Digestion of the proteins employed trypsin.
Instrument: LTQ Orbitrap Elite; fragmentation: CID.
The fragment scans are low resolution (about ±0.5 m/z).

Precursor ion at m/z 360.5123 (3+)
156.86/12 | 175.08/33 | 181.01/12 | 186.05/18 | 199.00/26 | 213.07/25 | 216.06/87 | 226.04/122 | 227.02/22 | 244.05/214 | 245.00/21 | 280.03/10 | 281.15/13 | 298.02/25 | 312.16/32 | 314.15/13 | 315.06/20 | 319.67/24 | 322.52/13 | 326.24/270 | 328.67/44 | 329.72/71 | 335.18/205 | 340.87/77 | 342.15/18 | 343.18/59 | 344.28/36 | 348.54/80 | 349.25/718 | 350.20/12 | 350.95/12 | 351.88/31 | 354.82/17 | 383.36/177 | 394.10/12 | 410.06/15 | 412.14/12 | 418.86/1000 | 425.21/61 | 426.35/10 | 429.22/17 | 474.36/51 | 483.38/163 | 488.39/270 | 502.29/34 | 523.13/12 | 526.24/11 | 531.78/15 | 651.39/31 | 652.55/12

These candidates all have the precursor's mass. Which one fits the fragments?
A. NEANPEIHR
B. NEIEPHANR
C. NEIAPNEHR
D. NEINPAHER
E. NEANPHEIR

Choice A (NEANPEIHR).

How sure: very strong, 99%
Assigned peaks: 175.08 (y1) | 213.07 (y3^2+) | 216.06 (a2) | 226.04 (b2-H2O) | 244.05 (b2) | 298.02 (b3-NH3) | 312.16 (y2) | 315.06 (b3) | 326.24 (y5^2+) | 383.36 (y6^2+) | 418.86 (y7^2+) | 425.21 (y3) | 426.35 (y3 isotope) | 483.38 (y8^2+) | 651.39 (y5) | 652.55 (y5 isotope)